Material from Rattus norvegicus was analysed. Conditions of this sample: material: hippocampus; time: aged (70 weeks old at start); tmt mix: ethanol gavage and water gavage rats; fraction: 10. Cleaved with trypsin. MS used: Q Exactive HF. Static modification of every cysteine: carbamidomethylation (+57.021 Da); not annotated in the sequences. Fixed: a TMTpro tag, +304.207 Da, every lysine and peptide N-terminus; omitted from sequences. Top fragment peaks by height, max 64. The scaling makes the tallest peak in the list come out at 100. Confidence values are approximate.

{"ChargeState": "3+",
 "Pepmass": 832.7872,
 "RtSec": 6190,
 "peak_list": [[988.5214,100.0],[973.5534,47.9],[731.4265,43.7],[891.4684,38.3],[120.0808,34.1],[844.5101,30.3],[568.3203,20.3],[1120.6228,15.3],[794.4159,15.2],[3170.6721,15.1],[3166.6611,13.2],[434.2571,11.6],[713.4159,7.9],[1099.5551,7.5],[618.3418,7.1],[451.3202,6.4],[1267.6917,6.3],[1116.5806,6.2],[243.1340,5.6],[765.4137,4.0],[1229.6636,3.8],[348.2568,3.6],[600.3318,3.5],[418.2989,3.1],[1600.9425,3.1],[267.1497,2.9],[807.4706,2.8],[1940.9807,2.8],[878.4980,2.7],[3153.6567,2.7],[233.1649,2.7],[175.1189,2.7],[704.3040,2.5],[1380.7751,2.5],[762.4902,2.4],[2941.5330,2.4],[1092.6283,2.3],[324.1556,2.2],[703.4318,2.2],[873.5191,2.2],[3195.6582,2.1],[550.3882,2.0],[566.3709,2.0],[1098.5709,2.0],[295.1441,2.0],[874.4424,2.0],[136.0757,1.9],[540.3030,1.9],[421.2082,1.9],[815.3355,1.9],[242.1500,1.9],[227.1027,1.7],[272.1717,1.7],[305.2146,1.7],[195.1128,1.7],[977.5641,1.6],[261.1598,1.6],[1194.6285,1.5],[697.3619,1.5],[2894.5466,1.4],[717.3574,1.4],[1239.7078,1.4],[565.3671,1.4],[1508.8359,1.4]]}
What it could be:
- EPSLLEFFLQPPPEPGAAPR (prob. 0.99)
Elemental formula: C111[13C]7H179N25[15N]2O32
Theoretical neutral mass: 2495.3385 Da
Mass error: +0.5 ppm
Matched intensity: 84%
Bonds covered: 15 of 19
Source protein: FHF complex subunit HOOK-interacting protein 1B (Fhip1b, Q66H54)
Protein positions: 190-209
Species: Rattus norvegicus
Neutral mass: 2495.340 Da
Stretches of unproven order: P2-S3, P15-A18
Assigned peaks: 175.1189 [y_1]; 272.1717 [y_2]; 568.3203 [y_6]; 697.3619 [y_7]; 794.4159 [y_8]; 891.4684 [y_9]; 988.5214 [y_10]; 1116.5806 [y_11]; 1229.6636 [y_12]; 434.2571 [b_1]; 618.3418 [b_3]; 731.4265 [b_4]; 844.5101 [b_5]; 973.5534 [b_6]; 1120.6228 [b_7]; 1267.6917 [b_8]; 1380.7751 [b_9]; 1508.8359 [b_10]; 874.4424 [y_9-NH3]; 1098.5709 [y_11-H2O]; 1099.5551 [y_11-NH3]; 600.3318 [b_3-H2O]; 713.4159 [b_4-H2O]; 703.4318 [a_4]; 1092.6283 [a_7]; 195.1128 [int. PP]; 227.1027 [int. PE]; 233.1649 [int. FL-CO]; 242.1500 [int. LQ]; 243.1340 [int. LE]; 261.1598 [int. FL]; 267.1497 [int. FF-CO]; 295.1441 [int. FF]; 324.1556 [int. PPE]; 421.2082 [int. PPPE]; 540.3030 [int. PSLLE]; 120.0808 [imm F]; 305.2146 [cleaved tag]